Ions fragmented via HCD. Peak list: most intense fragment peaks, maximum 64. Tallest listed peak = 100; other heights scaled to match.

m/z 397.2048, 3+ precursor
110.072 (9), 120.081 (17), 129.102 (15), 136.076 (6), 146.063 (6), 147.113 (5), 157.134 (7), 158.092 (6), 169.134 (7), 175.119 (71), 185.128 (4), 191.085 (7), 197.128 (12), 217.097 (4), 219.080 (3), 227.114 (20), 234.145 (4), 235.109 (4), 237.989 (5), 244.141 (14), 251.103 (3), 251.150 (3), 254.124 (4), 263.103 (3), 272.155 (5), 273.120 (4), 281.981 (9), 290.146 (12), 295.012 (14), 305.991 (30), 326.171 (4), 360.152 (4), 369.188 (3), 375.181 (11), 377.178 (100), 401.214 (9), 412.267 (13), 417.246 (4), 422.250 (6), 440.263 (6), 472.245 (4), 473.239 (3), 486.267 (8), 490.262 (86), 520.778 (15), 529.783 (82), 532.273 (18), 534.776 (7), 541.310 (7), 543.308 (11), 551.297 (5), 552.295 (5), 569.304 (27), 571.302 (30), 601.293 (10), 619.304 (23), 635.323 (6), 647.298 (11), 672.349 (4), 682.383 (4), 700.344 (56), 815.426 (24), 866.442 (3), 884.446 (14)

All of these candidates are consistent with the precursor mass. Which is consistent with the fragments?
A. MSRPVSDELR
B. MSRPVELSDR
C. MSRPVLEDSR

B - MSRPVELSDR.

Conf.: near certain, 99%
Ions assigned:
  158.092 y1-NH3
  169.134 internal PV-CO
  175.119 y1
  191.085 a2
  197.128 internal PV
  219.080 b2
  244.141 internal SR
  273.120 y2-NH3
  290.146 y2
  326.171 internal PVE
  360.152 y3-NH3
  375.181 b3
  377.178 y3
  440.263 internal SRPV
  473.239 y4-NH3
  486.267 y8++
  490.262 y4
  520.778 y9-H2O++
  529.783 y9++
  543.308 a5
  571.302 b5
  601.293 y5-H2O
  619.304 y5
  672.349 a6
  700.344 b6
  815.426 y7